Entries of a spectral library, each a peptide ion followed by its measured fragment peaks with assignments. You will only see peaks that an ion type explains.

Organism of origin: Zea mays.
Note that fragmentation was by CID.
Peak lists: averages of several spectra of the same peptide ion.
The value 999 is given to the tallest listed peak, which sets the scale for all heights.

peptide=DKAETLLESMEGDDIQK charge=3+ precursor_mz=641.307
275.167 = 106 [y2]
444.200 = 123 [b4]
503.273 = 111 [y4]
545.253 = 177 [b5]
618.299 = 123 [y5]
658.331 = 731 [b6]
675.321 = 999 [y6]
743.415 = 79 [a7]
771.415 = 549 [b7]
786.352 = 147 [y7-H2O]
900.455 = 380 [b8]
935.403 = 327 [y8]
969.476 = 230 [b9-H2O]
987.488 = 278 [b9]
1022.434 = 435 [y9]
1133.461 = 73 [y10-H2O]
1151.474 = 144 [y10]
Reliability: very strong

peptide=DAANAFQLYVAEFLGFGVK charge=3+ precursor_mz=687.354
258.103 = 209 [b3]
300.155 = 268 [VAE internal]
303.198 = 201 [y3]
372.146 = 285 [b4]
443.186 = 200 [b5]
450.269 = 198 [y4]
507.288 = 722 [y5]
590.250 = 195 [b6]
620.366 = 417 [y6]
718.310 = 250 [b7]
767.435 = 619 [y7]
814.366 = 258 [b8-NH3]
831.387 = 793 [b8]
896.469 = 405 [y8]
967.514 = 999 [y9]
994.450 = 212 [b9]
1066.571 = 325 [y10]
Reliability: very strong

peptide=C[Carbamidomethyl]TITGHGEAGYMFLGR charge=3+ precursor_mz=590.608
345.217 = 396 [y3]
492.284 = 559 [y4]
492.709 = 240 [b10 2+]
619.286 = 133 [y11 2+]
623.324 = 851 [y5]
639.766 = 75 [b12 2+]
698.322 = 999 [y13 2+]
746.358 = 160 [y14-NH3 2+]
754.861 = 564 [y14 2+]
786.386 = 214 [y6]
796.877 = 98 [y15-NH3 2+]
843.406 = 387 [y7]
927.383 = 121 [b9]
984.407 = 272 [b10]
Reliability: very strong

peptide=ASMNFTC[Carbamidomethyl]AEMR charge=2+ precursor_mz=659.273
246.086 = 58 [MN internal]
262.113 = 30 [NF internal]
272.102 = 78 [b3-H2O]
306.154 = 94 [y2]
387.127 = 40 [b4-NH3]
393.152 = 38 [MNF internal]
404.153 = 101 [b4]
435.195 = 100 [y3]
506.200 = 121 [y8-NH3 2+]
506.230 = 204 [y4]
514.711 = 46 [y8 2+]
523.226 = 80 [a5]
534.197 = 55 [b5-NH3]
551.220 = 135 [b5]
571.721 = 67 [y9-NH3 2+]
572.215 = 41 [y9-NH3 2+ isotope]
580.230 = 100 [y9 2+]
615.232 = 56 [y10-NH3 2+]
623.746 = 28 [y10 2+]
635.239 = 51 [b6-NH3]
650.255 = 51 [precursor-H2O 2+]
650.753 = 95 [precursor-NH3 2+]
652.267 = 40 [b6]
666.259 = 525 [y5]
749.296 = 45 [y6-H2O]
767.306 = 999 [y6]
914.372 = 556 [y7]
1011.390 = 99 [y8-NH3]
1028.415 = 470 [y8]
1142.430 = 39 [y9-NH3]
1159.458 = 73 [y9]
Reliability: very strong

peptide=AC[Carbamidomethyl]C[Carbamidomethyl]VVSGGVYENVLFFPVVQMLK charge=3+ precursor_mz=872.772
392.099 = 171 [b3]
491.166 = 266 [b4]
562.240 = 93 [a5]
590.232 = 420 [b5]
677.263 = 165 [b6]
717.420 = 123 [y6]
791.312 = 125 [b8]
814.472 = 999 [y7]
890.374 = 268 [b9]
961.542 = 579 [y8]
1108.605 = 497 [y9]
1221.687 = 245 [y10]
1222.692 = 251 [y10 isotope]
Reliability: very strong